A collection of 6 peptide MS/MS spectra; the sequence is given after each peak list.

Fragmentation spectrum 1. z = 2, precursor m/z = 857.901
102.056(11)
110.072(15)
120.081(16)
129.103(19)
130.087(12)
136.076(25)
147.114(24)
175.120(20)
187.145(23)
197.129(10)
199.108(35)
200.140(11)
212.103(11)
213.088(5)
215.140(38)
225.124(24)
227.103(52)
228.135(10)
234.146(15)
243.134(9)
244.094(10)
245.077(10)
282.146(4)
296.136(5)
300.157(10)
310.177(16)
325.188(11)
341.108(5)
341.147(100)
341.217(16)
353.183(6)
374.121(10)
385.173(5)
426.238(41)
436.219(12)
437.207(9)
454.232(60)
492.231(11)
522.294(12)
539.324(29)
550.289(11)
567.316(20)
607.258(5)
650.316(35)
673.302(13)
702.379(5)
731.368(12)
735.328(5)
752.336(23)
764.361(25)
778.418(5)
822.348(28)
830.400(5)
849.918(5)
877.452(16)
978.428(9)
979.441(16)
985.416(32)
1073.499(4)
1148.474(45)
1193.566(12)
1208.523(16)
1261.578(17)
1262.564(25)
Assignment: PENLLYYSQDEESK - 0.99
What each peak is: 147.114 is y1, 234.146 is y2, 492.231 is y4, 607.258 is y5, 822.348 is y7, 985.416 is y8, 1148.474 is y9, 227.103 is b2, 341.147 is b3, 454.232 is b4, 567.316 is b5, 129.103 is y1-18, 130.087 is y1-17, 436.219 is b4-18, 437.207 is b4-17, 550.289 is b5-17, 199.108 is a2, 426.238 is a4, 539.324 is a5, 200.140 is int(NL-28), 228.135 is int(NL), 244.094 is int(EN), 245.077 is int(DE), 374.121 is int(DEE), 102.056 is imm. E, 136.076 is imm. Y

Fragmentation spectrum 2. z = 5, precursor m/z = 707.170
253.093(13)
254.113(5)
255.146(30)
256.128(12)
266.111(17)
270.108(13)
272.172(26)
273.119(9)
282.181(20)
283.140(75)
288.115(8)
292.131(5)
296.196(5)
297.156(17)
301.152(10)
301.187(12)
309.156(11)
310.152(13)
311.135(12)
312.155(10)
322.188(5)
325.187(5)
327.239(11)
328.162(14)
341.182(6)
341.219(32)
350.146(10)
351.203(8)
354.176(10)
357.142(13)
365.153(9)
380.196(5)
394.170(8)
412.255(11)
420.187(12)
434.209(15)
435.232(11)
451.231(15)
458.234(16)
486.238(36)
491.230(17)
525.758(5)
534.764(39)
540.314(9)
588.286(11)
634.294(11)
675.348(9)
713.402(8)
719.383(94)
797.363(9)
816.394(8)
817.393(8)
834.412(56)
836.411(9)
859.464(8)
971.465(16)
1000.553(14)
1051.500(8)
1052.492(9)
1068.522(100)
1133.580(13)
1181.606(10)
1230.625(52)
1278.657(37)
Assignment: VIQAQTAFSANPANPAILSEASAPIPHDGNLYPR as its M+1 isotope - 0.85
What each peak is: 272.172 is y2, 435.232 is y3, 719.383 is y6, 834.412 is y7, 971.465 is y8, 486.238 is y8^2, 1068.522 is y9, 534.764 is y9^2, 1181.606 is y10, 1278.657 is y11, 675.348 is y12^2, 341.219 is b3, 412.255 is b4, 540.314 is b5, 859.464 is b8, 255.146 is y2-17, 816.394 is y7-18, 1051.500 is y9-17, 525.758 is y9-18^2, 253.093 is int(HD), 256.128 is int(SAP), 273.119 is int(SAN), 282.181 is int(PAI), 283.140 is int(ANP), 301.152 is int(AQT), 328.162 is int(QAQ), 350.146 is int(PHD), 354.176 is int(ANPA), 420.187 is int(FSAN), 451.231 is int(PANPA), 634.294 is int(PHDGNL), 817.393 is y7-18 13C

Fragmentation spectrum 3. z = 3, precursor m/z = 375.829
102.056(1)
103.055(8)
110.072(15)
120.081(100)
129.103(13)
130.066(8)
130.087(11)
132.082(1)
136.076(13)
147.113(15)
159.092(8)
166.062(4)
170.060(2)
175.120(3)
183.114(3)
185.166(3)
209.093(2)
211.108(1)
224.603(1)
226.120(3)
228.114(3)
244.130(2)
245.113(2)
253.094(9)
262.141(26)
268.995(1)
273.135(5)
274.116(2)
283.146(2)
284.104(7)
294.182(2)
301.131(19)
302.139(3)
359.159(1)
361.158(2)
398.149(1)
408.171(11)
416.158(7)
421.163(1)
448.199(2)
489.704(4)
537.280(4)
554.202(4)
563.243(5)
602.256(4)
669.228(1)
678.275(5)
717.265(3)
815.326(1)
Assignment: FYHDWN(+0.98)DK - 0.99
What each peak is: 147.113 is y1, 262.141 is y2, 563.243 is y4, 678.275 is y5, 408.171 is y6^2, 489.704 is y7^2, 448.199 is b3, 224.603 is b3^2, 129.103 is y1-18, 130.087 is y1-17, 244.130 is y2-18, 245.113 is y2-17, 359.159 is y3-18, 283.146 is a2, 253.094 is int(HD), 273.135 is int(YH-28), 301.131 is int(YH), 416.158 is int(YHD), 554.202 is int(HDWN(+0.98)), 110.072 is imm. H, 120.081 is imm. F, 136.076 is imm. Y, 159.092 is imm. W

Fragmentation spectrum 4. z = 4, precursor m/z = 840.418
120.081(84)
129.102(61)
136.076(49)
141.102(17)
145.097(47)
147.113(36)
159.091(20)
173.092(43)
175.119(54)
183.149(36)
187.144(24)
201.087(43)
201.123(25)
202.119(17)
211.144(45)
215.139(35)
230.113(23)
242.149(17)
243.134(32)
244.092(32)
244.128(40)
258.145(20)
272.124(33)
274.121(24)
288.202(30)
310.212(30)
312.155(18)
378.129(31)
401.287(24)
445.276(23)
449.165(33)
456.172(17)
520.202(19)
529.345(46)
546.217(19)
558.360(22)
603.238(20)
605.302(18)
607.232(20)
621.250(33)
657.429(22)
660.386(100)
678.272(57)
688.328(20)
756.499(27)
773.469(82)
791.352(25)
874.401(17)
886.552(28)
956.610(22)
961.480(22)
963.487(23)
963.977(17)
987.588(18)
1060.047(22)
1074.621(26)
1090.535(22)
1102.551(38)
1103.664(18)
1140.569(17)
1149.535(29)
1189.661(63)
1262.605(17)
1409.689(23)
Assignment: (+43.01)-TAFDEAIAELDTLNEDSYKDSTLIMQLLR - 0.99
What each peak is: 175.119 is y1, 288.202 is y2, 401.287 is y3, 529.345 is y4, 660.386 is y5, 773.469 is y6, 886.552 is y7, 1074.621 is y9, 1189.661 is y10, 963.487 is y16^2, 607.232 is b5, 678.272 is b6, 791.352 is b7, 120.081 is imm. F, 136.076 is imm. Y

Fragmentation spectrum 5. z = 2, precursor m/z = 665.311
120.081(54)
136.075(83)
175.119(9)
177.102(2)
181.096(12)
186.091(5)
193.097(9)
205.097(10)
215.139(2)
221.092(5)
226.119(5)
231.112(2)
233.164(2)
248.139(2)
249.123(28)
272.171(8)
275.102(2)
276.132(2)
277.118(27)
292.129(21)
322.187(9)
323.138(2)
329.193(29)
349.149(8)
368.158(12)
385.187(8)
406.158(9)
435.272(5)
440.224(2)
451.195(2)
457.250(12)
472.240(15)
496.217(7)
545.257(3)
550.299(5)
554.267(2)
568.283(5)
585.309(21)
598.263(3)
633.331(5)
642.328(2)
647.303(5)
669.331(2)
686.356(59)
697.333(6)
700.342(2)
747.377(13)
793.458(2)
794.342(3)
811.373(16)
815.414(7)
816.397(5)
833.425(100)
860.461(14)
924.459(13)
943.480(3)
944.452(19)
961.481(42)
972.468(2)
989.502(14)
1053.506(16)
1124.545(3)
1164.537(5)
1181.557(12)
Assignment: FGYQFTQQGPR as its M+1 isotope - 0.90
What each peak is: 175.119 is y1, 272.171 is y2, 329.193 is y3, 457.250 is y4, 585.309 is y5, 686.356 is y6, 833.425 is y7, 961.481 is y8, 1124.545 is y9, 1181.557 is y10, 205.097 is b2, 368.158 is b3, 496.217 is b4, 440.224 is y4-17, 568.283 is y5-17, 669.331 is y6-17, 815.414 is y7-18, 816.397 is y7-17, 943.480 is y8-18, 944.452 is y8-17, 472.240 is y8-18^2, 554.267 is y9-17^2, 1164.537 is y10-17, 177.102 is a2, 193.097 is int(GY-28), 221.092 is int(GY), 231.112 is int(FT-18), 248.139 is int(QF-28), 249.123 is int(FT), 276.132 is int(QF), 292.129 is int(YQ), 349.149 is int(GYQ), 120.081 is imm. F, 136.075 is imm. Y

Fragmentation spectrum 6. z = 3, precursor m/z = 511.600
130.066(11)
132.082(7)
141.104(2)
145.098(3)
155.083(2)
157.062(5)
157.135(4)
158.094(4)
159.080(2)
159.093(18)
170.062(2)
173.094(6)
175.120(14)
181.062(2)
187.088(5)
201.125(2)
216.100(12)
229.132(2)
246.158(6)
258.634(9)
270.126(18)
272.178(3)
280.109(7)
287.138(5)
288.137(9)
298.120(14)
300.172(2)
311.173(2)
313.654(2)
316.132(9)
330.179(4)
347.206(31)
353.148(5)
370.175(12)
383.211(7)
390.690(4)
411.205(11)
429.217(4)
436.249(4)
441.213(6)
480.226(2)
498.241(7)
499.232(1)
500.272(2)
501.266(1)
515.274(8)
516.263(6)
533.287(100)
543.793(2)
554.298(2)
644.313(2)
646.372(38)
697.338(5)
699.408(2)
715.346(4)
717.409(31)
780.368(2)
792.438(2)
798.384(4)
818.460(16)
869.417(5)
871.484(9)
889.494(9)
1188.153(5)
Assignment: EWISQATAIWTAR - 0.90
What each peak is: 175.120 is y1, 246.158 is y2, 347.206 is y3, 533.287 is y4, 646.372 is y5, 717.409 is y6, 818.460 is y7, 889.494 is y8, 316.132 is b2, 429.217 is b3, 644.313 is b5, 715.346 is b6, 158.094 is y1-17, 229.132 is y2-17, 330.179 is y3-17, 515.274 is y4-18, 516.263 is y4-17, 258.634 is y4-17^2, 871.484 is y8-18, 436.249 is y8-18^2, 500.272 is y9-18^2, 543.793 is y10-18^2, 298.120 is b2-18, 411.205 is b3-18, 498.241 is b4-18, 697.338 is b6-18, 798.384 is b7-18, 869.417 is b8-18, 288.137 is a2, 145.098 is int(AT-28), 155.083 is int(AT-18), 173.094 is int(AT), 201.125 is int(IS), 216.100 is int(SQ), 272.178 is int(WI-28), 287.138 is int(SQA), 300.172 is int(WI), 159.093 is imm. W

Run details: The sample analysed here came from Homo sapiens. The digesting enzyme was trypsin. Tandem mass spectra were obtained by HCD.